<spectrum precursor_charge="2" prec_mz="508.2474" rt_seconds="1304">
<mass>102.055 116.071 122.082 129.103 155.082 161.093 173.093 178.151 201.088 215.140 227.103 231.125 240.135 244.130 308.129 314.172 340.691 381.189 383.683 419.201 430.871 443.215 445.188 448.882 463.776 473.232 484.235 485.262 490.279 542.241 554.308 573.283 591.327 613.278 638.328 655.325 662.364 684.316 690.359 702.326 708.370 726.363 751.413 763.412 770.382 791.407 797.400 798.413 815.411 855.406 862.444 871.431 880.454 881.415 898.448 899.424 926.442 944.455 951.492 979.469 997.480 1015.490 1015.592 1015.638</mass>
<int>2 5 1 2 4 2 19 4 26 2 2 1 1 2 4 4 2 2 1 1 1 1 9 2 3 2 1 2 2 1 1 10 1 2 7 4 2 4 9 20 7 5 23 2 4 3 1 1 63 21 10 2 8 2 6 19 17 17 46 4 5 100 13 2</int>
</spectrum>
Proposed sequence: AELEKHM[Oxidation]AA - 99%
PTMs: oxidation on M7; Explained intensity: 72%; Backbone bonds with an ion: 8 of 8; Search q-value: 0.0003; Source protein: Ribosome-binding protein 1 (RRBP1, Q9P2E9); Protein positions: 1203-1211; Organism: Homo sapiens; Residues the ladder does not order: none
Annotation:
102.06  imm. E
161.09  y2
173.09  a2
201.09  b2
244.13  y3-CH4SO
308.13  y3
314.17  b3
381.19  y4-CH4SO
419.20  b7-H2O²⁺
443.22  b4
445.19  y4
484.24  int(KHM[Oxidation]A)
542.24  int(EKHM[Oxidation])
573.28  y5
638.33  y6-CH4SO
684.32  y6-H2O
690.36  b6-H2O
702.33  y6
708.37  b6
751.41  y7-CH4SO
791.41  b7-CH4SO
797.40  y7-H2O
815.41  y7
855.41  b7
862.44  b8-CH4SO
880.45  y8-CH4SO
898.45  a8
926.44  b8
944.46  y8
1015.49  precursor

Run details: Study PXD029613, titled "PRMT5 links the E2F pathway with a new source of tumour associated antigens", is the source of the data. The sample was sourced from Homo sapiens. Recorded for this sample: strain: HCT116; material: colon cancer cells. Protease treatment was omitted before the peptides were measured. Instrument: Orbitrap Fusion Lumos.